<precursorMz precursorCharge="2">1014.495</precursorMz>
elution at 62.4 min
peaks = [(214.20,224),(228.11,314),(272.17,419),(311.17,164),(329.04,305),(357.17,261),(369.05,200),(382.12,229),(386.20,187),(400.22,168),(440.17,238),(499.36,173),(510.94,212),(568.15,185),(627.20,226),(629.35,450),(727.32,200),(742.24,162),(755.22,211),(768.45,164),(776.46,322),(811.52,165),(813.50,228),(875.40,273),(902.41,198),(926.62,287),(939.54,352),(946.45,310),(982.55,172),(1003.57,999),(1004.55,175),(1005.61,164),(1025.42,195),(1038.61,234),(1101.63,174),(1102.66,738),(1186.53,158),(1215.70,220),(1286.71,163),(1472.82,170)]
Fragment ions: 228.11: b2, 272.17: y2, 329.04: a3, 357.17: b3, 386.20: y3, 400.22: a4, 627.20: b7, 629.35: y6, 742.24: b8, 776.46: y7, 813.50: b9, 875.40: y8, 926.62: b10, 946.45: y9, 1003.57: y10, 1004.55: y10+i, 1025.42: b11, 1102.66: y11, 1215.70: y12, 1286.71: y13, 1472.82: y15
Peptide: VQEAGAADAIVGAVM(+15.99)GGENPR
Confidence: 0.99
Matched intensity: 63%
Neutral mass: 2026.975 Da
Residues the ladder does not order: V1-Q2, A4-A6, G16-E18, P20-R21

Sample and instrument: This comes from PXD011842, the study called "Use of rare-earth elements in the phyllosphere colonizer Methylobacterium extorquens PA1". Derived from Methylorubrum extorquens PA1. Sample conditions: strain: PA1; material: bacterial cells; setting: in planta (Arabidopsis thaliana phyllosphere). Protein cleavage by trypsin. For these measurements the instrument was Orbitrap Fusion and fragmentation was done by HCD. Fragment m/z values are accurate only to about 0.5.